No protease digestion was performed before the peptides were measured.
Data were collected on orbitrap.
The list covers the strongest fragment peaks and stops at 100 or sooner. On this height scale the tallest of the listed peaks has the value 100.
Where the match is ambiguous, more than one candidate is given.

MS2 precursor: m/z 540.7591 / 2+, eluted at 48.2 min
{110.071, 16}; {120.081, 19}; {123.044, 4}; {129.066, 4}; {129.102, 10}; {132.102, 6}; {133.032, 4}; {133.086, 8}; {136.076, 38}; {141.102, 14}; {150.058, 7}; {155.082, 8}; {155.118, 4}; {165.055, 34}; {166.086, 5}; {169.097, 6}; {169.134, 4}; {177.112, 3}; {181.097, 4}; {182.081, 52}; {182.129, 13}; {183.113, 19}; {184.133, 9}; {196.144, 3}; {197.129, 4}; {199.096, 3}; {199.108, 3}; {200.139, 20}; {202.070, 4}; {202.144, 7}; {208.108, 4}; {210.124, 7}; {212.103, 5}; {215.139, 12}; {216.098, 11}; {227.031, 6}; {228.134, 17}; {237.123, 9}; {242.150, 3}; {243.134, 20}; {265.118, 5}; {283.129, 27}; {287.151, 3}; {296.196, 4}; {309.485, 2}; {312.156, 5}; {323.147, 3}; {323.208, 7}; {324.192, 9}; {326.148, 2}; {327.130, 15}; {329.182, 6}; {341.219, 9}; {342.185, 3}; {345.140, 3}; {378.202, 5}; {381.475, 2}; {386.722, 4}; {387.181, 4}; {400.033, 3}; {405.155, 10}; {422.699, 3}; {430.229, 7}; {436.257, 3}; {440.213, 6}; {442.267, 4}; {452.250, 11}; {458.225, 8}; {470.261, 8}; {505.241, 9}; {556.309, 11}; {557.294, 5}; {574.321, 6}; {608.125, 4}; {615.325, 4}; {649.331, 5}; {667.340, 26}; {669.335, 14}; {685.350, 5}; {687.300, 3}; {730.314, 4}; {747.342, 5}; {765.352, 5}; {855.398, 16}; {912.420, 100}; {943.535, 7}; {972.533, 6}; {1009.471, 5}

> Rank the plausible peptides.
APGGEFREAF (0.99)

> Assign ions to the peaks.
- 166.086: y1
- 237.123: y2
- 669.335: y5
- 855.398: y7
- 912.420: y8
- 1009.471: y9
- 505.241: y9++
- 169.097: b2
- 422.699: b8++
- 458.225: b9++
- 208.108: b3-H2O
- 141.102: a2
- 212.103: int(PGG)
- 120.081: Imm-F

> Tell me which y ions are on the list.
y1, y2, y5, y7, y8 and y9.